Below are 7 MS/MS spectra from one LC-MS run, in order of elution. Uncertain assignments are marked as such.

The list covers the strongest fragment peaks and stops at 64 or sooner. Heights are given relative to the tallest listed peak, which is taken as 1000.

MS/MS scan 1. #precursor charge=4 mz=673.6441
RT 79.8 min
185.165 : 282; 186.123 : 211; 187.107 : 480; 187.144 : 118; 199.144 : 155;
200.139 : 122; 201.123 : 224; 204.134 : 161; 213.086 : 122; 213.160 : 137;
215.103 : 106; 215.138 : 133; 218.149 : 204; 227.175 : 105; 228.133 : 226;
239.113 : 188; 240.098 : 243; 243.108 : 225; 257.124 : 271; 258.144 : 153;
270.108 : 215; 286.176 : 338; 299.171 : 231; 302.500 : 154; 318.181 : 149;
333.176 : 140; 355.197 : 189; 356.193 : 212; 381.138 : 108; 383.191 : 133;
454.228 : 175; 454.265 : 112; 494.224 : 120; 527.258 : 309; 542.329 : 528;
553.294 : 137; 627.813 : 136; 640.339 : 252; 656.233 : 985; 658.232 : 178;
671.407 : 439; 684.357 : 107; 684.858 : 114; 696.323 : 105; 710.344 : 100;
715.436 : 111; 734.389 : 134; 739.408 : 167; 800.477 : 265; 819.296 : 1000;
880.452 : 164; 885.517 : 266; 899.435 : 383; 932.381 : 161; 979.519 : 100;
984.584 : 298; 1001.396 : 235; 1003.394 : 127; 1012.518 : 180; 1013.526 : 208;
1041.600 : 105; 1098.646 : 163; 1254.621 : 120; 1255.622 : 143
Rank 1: AVQQPDGLAVLGIFLK(cam)VGSAKPGLQK (confidence 25%); else AVQQPDGLAVLGIFLKVGSAK(cam)PGLQK (confidence 15%)
The site of the modification is ambiguous.
Labelled peaks, taking the likeliest candidate:
185.165 : 282 (none); 186.123 : 211 (none); 187.107 : 480 (none); 187.144 : 118 (none); 199.144 : 155 (none);
200.139 : 122 (none); 201.123 : 224 (none); 204.134 : 161 (none); 213.086 : 122 (none); 213.160 : 137 (none);
215.103 : 106 (none); 215.138 : 133 (none); 218.149 : 204 (none); 227.175 : 105 (none); 228.133 : 226 (none);
239.113 : 188 (none); 240.098 : 243 (none); 243.108 : 225 (none); 257.124 : 271 (none); 258.144 : 153 (y2-NH3);
270.108 : 215 (none); 286.176 : 338 (none); 299.171 : 231 (b3); 302.500 : 154 (none); 318.181 : 149 (none);
333.176 : 140 (none); 355.197 : 189 (none); 356.193 : 212 (none); 381.138 : 108 (none); 383.191 : 133 (none);
454.228 : 175 (none); 454.265 : 112 (none); 494.224 : 120 (none); 527.258 : 309 (none); 542.329 : 528 (y5);
553.294 : 137 (none); 627.813 : 136 (none); 640.339 : 252 (none); 656.233 : 985 (none); 658.232 : 178 (none);
671.407 : 439 (none); 684.357 : 107 (none); 684.858 : 114 (none); 696.323 : 105 (b7); 710.344 : 100 (none);
715.436 : 111 (y13^2+); 734.389 : 134 (none); 739.408 : 167 (none); 800.477 : 265 (y15^2+); 819.296 : 1000 (none);
880.452 : 164 (b9); 885.517 : 266 (y9); 899.435 : 383 (none); 932.381 : 161 (none); 979.519 : 100 (b10);
984.584 : 298 (y10); 1001.396 : 235 (none); 1003.394 : 127 (none); 1012.518 : 180 (none); 1013.526 : 208 (none);
1041.600 : 105 (none); 1098.646 : 163 (none); 1254.621 : 120 (none); 1255.622 : 143 (none)

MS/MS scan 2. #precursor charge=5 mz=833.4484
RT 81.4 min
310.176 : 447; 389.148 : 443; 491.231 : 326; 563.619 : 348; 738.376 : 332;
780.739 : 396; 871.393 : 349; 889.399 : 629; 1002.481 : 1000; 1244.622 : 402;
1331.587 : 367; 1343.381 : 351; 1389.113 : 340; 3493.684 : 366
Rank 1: (cam)-KDGNASGTTLLEALDC(cam)ILPPTRPTDKPLRLPLQDVYK (confidence 25%); else K(cam)DGNASGTTLLEALDC(cam)ILPPTRPTDKPLRLPLQDVYK (confidence 5%)
The site of the modification is ambiguous.
Labelled peaks, taking the likeliest candidate:
310.176 : 447 (y2); 389.148 : 443 (int(LDC(cam))); 491.231 : 326 (none); 563.619 : 348 (none); 738.376 : 332 (none);
780.739 : 396 (none); 871.393 : 349 (b9-H2O); 889.399 : 629 (b9); 1002.481 : 1000 (b10); 1244.622 : 402 (b12);
1331.587 : 367 (none); 1343.381 : 351 (none); 1389.113 : 340 (none); 3493.684 : 366 (none)

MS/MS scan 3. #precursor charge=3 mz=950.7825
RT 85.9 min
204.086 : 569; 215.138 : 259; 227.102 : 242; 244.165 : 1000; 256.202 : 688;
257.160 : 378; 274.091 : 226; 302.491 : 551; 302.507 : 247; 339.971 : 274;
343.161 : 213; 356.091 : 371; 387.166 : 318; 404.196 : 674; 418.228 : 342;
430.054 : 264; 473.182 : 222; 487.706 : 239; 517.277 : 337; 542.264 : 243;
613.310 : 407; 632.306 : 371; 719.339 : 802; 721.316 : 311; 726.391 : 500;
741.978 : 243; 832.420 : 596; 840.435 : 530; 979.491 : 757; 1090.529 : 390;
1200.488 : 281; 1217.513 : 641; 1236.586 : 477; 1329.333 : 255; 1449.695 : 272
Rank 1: (cam)-AIHYALNC(cam)C(cam)GLAGGVEQFISDIC(cam)PK (confidence 45%); else AIH(cam)YALNC(cam)C(cam)GLAGGVEQFISDIC(cam)PK (confidence 20%)
The site of the modification is ambiguous.
Labelled peaks, taking the likeliest candidate:
204.086 : 569 (none); 215.138 : 259 (none); 227.102 : 242 (none); 244.165 : 1000 (y2); 256.202 : 688 (none);
257.160 : 378 (none); 274.091 : 226 (none); 302.491 : 551 (none); 302.507 : 247 (none); 339.971 : 274 (none);
343.161 : 213 (int(GGVE)); 356.091 : 371 (none); 387.166 : 318 (y3-NH3); 404.196 : 674 (y3); 418.228 : 342 (none);
430.054 : 264 (none); 473.182 : 222 (none); 487.706 : 239 (none); 517.277 : 337 (y4); 542.264 : 243 (b4);
613.310 : 407 (b5); 632.306 : 371 (y5); 719.339 : 802 (y6); 721.316 : 311 (b13-NH3^2+); 726.391 : 500 (b6);
741.978 : 243 (none); 832.420 : 596 (y7); 840.435 : 530 (b7); 979.491 : 757 (y8); 1090.529 : 390 (y9-NH3);
1200.488 : 281 (b10-NH3); 1217.513 : 641 (b10); 1236.586 : 477 (y10); 1329.333 : 255 (none); 1449.695 : 272 (y13)

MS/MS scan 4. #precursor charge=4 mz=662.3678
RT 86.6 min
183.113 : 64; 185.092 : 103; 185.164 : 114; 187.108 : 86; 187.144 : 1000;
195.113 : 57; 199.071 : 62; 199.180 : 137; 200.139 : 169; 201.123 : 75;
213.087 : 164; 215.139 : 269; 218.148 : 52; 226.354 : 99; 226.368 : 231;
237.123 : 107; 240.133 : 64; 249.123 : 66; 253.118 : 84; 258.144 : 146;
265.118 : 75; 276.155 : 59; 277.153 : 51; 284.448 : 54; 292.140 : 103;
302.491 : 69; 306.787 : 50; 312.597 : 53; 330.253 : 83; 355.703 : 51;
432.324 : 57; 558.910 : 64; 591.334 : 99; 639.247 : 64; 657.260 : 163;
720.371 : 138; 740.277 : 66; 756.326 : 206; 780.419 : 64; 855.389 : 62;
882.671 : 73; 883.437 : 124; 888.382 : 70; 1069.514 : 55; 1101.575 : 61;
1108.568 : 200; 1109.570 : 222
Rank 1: (cam)-HPDYSVVLLLRLAKTYETTLEK (confidence 30%); else H(cam)PDYSVVLLLRLAKTYETTLEK (confidence 10%)
The site of the modification is ambiguous.
Labelled peaks, taking the likeliest candidate:
183.113 : 64 (none); 185.092 : 103 (none); 185.164 : 114 (none); 187.108 : 86 (none); 187.144 : 1000 (none);
195.113 : 57 (none); 199.071 : 62 (none); 199.180 : 137 (none); 200.139 : 169 (none); 201.123 : 75 (none);
213.087 : 164 (none); 215.139 : 269 (none); 218.148 : 52 (none); 226.354 : 99 (none); 226.368 : 231 (none);
237.123 : 107 (none); 240.133 : 64 (none); 249.123 : 66 (none); 253.118 : 84 (none); 258.144 : 146 (y2-H2O);
265.118 : 75 (none); 276.155 : 59 (y2); 277.153 : 51 (none); 284.448 : 54 (none); 292.140 : 103 (b2);
302.491 : 69 (none); 306.787 : 50 (none); 312.597 : 53 (none); 330.253 : 83 (none); 355.703 : 51 (none);
432.324 : 57 (none); 558.910 : 64 (none); 591.334 : 99 (y5); 639.247 : 64 (b5-H2O); 657.260 : 163 (b5);
720.371 : 138 (y6); 740.277 : 66 (none); 756.326 : 206 (b6); 780.419 : 64 (none); 855.389 : 62 (b7);
882.671 : 73 (none); 883.437 : 124 (y7); 888.382 : 70 (none); 1069.514 : 55 (none); 1101.575 : 61 (none);
1108.568 : 200 (none); 1109.570 : 222 (none)

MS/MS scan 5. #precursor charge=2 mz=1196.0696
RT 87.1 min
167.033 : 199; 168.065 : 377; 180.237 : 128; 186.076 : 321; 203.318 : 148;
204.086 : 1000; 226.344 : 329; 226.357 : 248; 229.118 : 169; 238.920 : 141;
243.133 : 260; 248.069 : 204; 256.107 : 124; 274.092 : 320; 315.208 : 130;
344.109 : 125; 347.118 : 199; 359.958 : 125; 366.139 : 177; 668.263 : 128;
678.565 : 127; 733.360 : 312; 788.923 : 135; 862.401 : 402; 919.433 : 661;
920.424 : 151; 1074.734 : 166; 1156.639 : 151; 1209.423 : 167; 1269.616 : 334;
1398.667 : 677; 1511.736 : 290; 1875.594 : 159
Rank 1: (cam)-RLDYQEGPPGVEISC(cam)WSVEL (confidence 35%)
Labelled peaks:
167.033 : 199 (none); 168.065 : 377 (none); 180.237 : 128 (none); 186.076 : 321 (none); 203.318 : 148 (none);
204.086 : 1000 (none); 226.344 : 329 (none); 226.357 : 248 (none); 229.118 : 169 (none); 238.920 : 141 (none);
243.133 : 260 (y2-H2O); 248.069 : 204 (none); 256.107 : 124 (none); 274.092 : 320 (none); 315.208 : 130 (none);
344.109 : 125 (none); 347.118 : 199 (none); 359.958 : 125 (none); 366.139 : 177 (none); 668.263 : 128 (none);
678.565 : 127 (none); 733.360 : 312 (b5); 788.923 : 135 (none); 862.401 : 402 (b6); 919.433 : 661 (b7);
920.424 : 151 (none); 1074.734 : 166 (none); 1156.639 : 151 (none); 1209.423 : 167 (none); 1269.616 : 334 (b11);
1398.667 : 677 (b12); 1511.736 : 290 (b13); 1875.594 : 159 (none)

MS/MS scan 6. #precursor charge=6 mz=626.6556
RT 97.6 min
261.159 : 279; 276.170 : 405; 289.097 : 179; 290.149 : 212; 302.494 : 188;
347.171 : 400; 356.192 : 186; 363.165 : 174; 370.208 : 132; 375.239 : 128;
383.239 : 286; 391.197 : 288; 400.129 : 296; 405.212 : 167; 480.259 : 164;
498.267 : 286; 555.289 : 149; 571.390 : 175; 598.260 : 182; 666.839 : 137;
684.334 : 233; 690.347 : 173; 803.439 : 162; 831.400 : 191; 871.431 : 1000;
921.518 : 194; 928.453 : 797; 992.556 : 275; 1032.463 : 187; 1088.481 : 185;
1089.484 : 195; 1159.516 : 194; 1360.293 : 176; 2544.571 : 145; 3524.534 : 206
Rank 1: FKDLGEENFKALVLIAFAQYLQQC(cam)PFE(cam)DHVK (confidence 20%); else FKDLGEENFKALVLIAFAQYLQQC(cam)PFED(cam)HVK (confidence 10%)
The site of the modification is ambiguous.
Labelled peaks, taking the likeliest candidate:
261.159 : 279 (none); 276.170 : 405 (b2); 289.097 : 179 (none); 290.149 : 212 (int(AFA)); 302.494 : 188 (none);
347.171 : 400 (int(FAQ)); 356.192 : 186 (none); 363.165 : 174 (int(AQY)); 370.208 : 132 (int(LQQ)); 375.239 : 128 (none);
383.239 : 286 (y3); 391.197 : 288 (b3); 400.129 : 296 (none); 405.212 : 167 (int(QYL)); 480.259 : 164 (y4-H2O);
498.267 : 286 (y4); 555.289 : 149 (none); 571.390 : 175 (none); 598.260 : 182 (none); 666.839 : 137 (none);
684.334 : 233 (y5); 690.347 : 173 (b6); 803.439 : 162 (none); 831.400 : 191 (y6); 871.431 : 1000 (none);
921.518 : 194 (none); 928.453 : 797 (y7); 992.556 : 275 (none); 1032.463 : 187 (none); 1088.481 : 185 (y8);
1089.484 : 195 (y8 13C); 1159.516 : 194 (none); 1360.293 : 176 (none); 2544.571 : 145 (none); 3524.534 : 206 (none)

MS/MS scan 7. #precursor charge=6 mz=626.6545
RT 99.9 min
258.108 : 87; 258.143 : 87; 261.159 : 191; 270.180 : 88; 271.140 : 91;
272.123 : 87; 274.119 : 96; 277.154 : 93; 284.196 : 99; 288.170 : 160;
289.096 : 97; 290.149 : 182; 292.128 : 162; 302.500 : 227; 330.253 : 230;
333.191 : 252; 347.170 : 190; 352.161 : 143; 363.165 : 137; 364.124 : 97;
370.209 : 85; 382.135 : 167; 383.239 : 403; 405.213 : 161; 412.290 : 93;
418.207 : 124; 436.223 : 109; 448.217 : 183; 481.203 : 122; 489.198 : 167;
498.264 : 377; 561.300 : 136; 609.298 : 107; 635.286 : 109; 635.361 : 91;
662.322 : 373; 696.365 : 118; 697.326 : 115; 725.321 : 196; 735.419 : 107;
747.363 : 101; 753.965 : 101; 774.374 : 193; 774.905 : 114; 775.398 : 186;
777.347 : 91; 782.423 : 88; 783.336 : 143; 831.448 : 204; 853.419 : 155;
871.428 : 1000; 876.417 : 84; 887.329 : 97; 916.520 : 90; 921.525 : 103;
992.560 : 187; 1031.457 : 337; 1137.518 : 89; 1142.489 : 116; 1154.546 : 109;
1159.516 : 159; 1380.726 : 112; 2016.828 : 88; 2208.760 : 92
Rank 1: (cam)-FKDLGEENFKALVLIAFAQYLQQC(cam)PFEDHVK (confidence 35%)
Labelled peaks:
258.108 : 87 (none); 258.143 : 87 (none); 261.159 : 191 (none); 270.180 : 88 (none); 271.140 : 91 (none);
272.123 : 87 (none); 274.119 : 96 (none); 277.154 : 93 (int(YL)); 284.196 : 99 (int(ALV)); 288.170 : 160 (none);
289.096 : 97 (int(QC(cam))); 290.149 : 182 (int(AFA)); 292.128 : 162 (int(QY)); 302.500 : 227 (none); 330.253 : 230 (none);
333.191 : 252 (b2); 347.170 : 190 (int(FAQ)); 352.161 : 143 (int(DHV)); 363.165 : 137 (int(AQY)); 364.124 : 97 (int(EDH-H2O));
370.209 : 85 (int(LQQ)); 382.135 : 167 (int(EDH)); 383.239 : 403 (y3); 405.213 : 161 (int(QYL)); 412.290 : 93 (int(KALV));
418.207 : 124 (int(AFAQ)); 436.223 : 109 (y7^2+); 448.217 : 183 (b3); 481.203 : 122 (int(EDHV)); 489.198 : 167 (int(PFED));
498.264 : 377 (y4); 561.300 : 136 (b4); 609.298 : 107 (y5-H2O); 635.286 : 109 (y10-H2O^2+); 635.361 : 91 (none);
662.322 : 373 (none); 696.365 : 118 (none); 697.326 : 115 (none); 725.321 : 196 (int(PFEDHV)); 735.419 : 107 (none);
747.363 : 101 (b6); 753.965 : 101 (none); 774.374 : 193 (y6); 774.905 : 114 (b13^2+); 775.398 : 186 (none);
777.347 : 91 (none); 782.423 : 88 (none); 783.336 : 143 (none); 831.448 : 204 (b14^2+); 853.419 : 155 (y7-H2O);
871.428 : 1000 (y7); 876.417 : 84 (b7); 887.329 : 97 (none); 916.520 : 90 (none); 921.525 : 103 (none);
992.560 : 187 (none); 1031.457 : 337 (y8); 1137.518 : 89 (b9); 1142.489 : 116 (y9-NH3); 1154.546 : 109 (none);
1159.516 : 159 (y9); 1380.726 : 112 (none); 2016.828 : 88 (none); 2208.760 : 92 (none)

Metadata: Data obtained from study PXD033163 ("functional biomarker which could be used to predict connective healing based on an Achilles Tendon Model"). Source species: Homo sapiens. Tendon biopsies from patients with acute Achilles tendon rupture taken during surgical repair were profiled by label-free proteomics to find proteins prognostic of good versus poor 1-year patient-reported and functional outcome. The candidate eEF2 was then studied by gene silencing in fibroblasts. Proteolytic enzyme: trypsin. Precursors were fragmented using HCD.